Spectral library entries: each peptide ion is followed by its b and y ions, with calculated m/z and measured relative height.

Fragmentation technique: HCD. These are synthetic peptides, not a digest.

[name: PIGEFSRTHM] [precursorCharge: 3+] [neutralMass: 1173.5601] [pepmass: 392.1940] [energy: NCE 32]
mz & Intensity (%) & annotation \\
211.144 & 100 & b2 \\
964.431 & 100 & y8 \\
778.366 & 88 & y6 \\
631.309 & 53 & b6 \\
482.719 & 47 & y8++ \\
150.058 & 29 & y1 \\
287.117 & 29 & y2 \\
389.687 & 24 & y6++ \\
907.409 & 24 & y7 \\
388.165 & 12 & y3 \\
539.261 & 12 & y9++ \\
544.277 & 12 & b5 \\

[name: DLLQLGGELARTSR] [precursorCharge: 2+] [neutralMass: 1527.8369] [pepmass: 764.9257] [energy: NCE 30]
mz & Intensity (%) & annotation \\
707.412 & 100 & y13++ \\
229.118 & 18 & b2 \\
342.202 & 9 & b3 \\
650.870 & 9 & y12++ \\

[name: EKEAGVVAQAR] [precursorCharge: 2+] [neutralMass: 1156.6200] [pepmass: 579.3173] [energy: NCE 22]
mz & Intensity (%) & annotation \\
900.490 & 100 & y9 \\
544.320 & 68 & y5 \\
700.410 & 68 & y7 \\
771.447 & 61 & y8 \\
445.252 & 36 & y4 \\
387.187 & 31 & b3 \\
514.796 & 28 & y10++ \\
258.145 & 23 & b2 \\
614.314 & 21 & b6 \\
458.225 & 19 & b4 \\
643.389 & 15 & y6 \\
713.383 & 14 & b7 \\
374.215 & 11 & y3 \\
175.119 & 6 & y1 \\
246.156 & 6 & y2 \\
983.516 & 6 & b10 \\

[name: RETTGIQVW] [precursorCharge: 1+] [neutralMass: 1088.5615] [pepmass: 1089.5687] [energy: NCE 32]
mz & Intensity (%) & annotation \\
885.479 & 100 & b8 \\
786.410 & 67 & b7 \\
658.352 & 43 & b6 \\
286.151 & 27 & b2 \\
804.425 & 22 & y7 \\
304.166 & 20 & y2 \\
205.097 & 18 & y1 \\
545.268 & 18 & b5 \\
387.199 & 16 & b3 \\
488.246 & 16 & b4 \\

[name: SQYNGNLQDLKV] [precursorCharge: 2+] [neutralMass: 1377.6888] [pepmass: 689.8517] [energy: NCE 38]
mz & Intensity (%) & annotation \\
216.098 & 100 & b2 \\
246.181 & 36 & y2 \\
359.265 & 13 & y3 \\
474.292 & 13 & y4 \\
886.499 & 12 & y8 \\
1163.605 & 11 & y10 \\
1000.542 & 10 & y9 \\
379.161 & 8 & b3 \\
602.351 & 8 & y5 \\
493.204 & 6 & b4 \\
715.435 & 5 & y6 \\
829.478 & 3 & y7 \\
118.086 & 1 & y1 \\
550.226 & 1 & b5 \\

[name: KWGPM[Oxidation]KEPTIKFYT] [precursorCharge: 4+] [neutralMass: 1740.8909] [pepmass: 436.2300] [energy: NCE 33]
mz & Intensity (%) & annotation \\
120.066 & 100 & y1 \\
437.218 & 52 & b7++ \\
558.292 & 24 & y4 \\
372.203 & 21 & b3 \\
536.268 & 13 & b9++ \\
315.182 & 11 & b2 \\
616.291 & 11 & b5 \\
469.256 & 10 & b4 \\
671.376 & 10 & y5 \\
430.197 & 8 & y3 \\
485.744 & 8 & b8++ \\
592.810 & 8 & b10++ \\
744.386 & 6 & b6 \\
656.858 & 5 & b11++ \\
873.429 & 5 & b7 \\
372.697 & 3 & b6++ \\
487.264 & 3 & b12+++ \\
730.392 & 3 & b12++ \\
308.649 & 2 & b5++ \\

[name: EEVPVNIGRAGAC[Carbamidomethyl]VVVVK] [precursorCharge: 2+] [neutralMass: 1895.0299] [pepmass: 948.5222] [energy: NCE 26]
mz & Intensity (%) & annotation \\
769.945 & 100 & y15++ \\
776.401 & 78 & b15++ \\
819.480 & 65 & y16++ \\
825.935 & 58 & b16++ \\
726.867 & 47 & b14++ \\
246.181 & 44 & y2 \\
345.250 & 33 & y3 \\
259.092 & 27 & b2 \\
875.469 & 27 & b17++ \\
444.318 & 21 & y4 \\
677.333 & 18 & b13++ \\
884.001 & 18 & y17++ \\
1551.795 & 17 & b15 \\
1650.863 & 17 & b16 \\
358.161 & 16 & b3 \\
147.113 & 15 & y1 \\
1452.726 & 12 & b14 \\
1115.635 & 11 & y11 \\
1538.884 & 9 & y15 \\
781.409 & 8 & b7 \\
668.325 & 4 & b6 \\
994.532 & 4 & b9 \\
1342.762 & 4 & y13 \\
671.885 & 3 & y13++ \\
1065.569 & 3 & b10 \\

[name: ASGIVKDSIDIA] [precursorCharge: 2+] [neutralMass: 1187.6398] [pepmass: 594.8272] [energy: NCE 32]
mz & Intensity (%) & annotation \\
986.515 & 100 & b10 \\
203.139 & 12 & y2 \\
216.098 & 9 & b3 \\
860.472 & 8 & y8 \\
761.404 & 7 & y7 \\
329.182 & 6 & b4 \\
428.250 & 6 & b5 \\
671.372 & 6 & b7 \\
758.404 & 6 & b8 \\
871.488 & 6 & b9 \\
493.761 & 3 & b10++ \\
550.303 & 2 & b11++ \\
556.345 & 2 & b6 \\
973.556 & 2 & y9 \\
1099.599 & 2 & b11 \\

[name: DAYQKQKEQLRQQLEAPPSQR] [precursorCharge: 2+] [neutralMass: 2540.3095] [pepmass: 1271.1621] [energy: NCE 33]
mz & Intensity (%) & annotation \\
1213.649 & 100 & y20++ \\
655.352 & 52 & y6 \\
584.315 & 41 & y5 \\
175.119 & 26 & y1 \\
1153.596 & 11 & y10 \\
775.924 & 7 & y13++ \\
979.508 & 7 & b16++ \\
991.484 & 7 & b8 \\
1032.569 & 7 & y17++ \\
303.178 & 4 & y2 \\
350.135 & 4 & b3 \\
487.262 & 4 & y4 \\
734.347 & 4 & b6 \\
784.395 & 4 & y7 \\
904.492 & 4 & y15++ \\
968.522 & 4 & y16++ \\
1178.130 & 4 & y19++ \\
1232.627 & 4 & b10 \\

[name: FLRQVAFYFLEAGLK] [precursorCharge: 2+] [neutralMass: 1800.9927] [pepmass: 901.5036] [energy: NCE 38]
mz & Intensity (%) & annotation \\
1025.557 & 100 & b8 \\
147.113 & 97 & y1 \\
1172.625 & 87 & b9 \\
862.493 & 69 & b7 \\
388.255 & 62 & y4 \\
317.218 & 57 & y3 \\
1414.752 & 52 & b11 \\
1542.810 & 42 & b13 \\
1257.688 & 41 & y11 \\
260.197 & 34 & y2 \\
417.261 & 26 & b3 \\
513.282 & 25 & b8++ \\
517.298 & 23 & y5 \\
1285.709 & 23 & b10 \\
715.425 & 22 & b6 \\
586.816 & 18 & b9++ \\
261.160 & 15 & b2 \\
545.319 & 12 & b4 \\
644.388 & 10 & b5 \\
630.382 & 9 & y6 \\
1655.894 & 8 & b14 \\
777.451 & 7 & y7 \\
1158.619 & 7 & y10 \\
1087.582 & 6 & y9 \\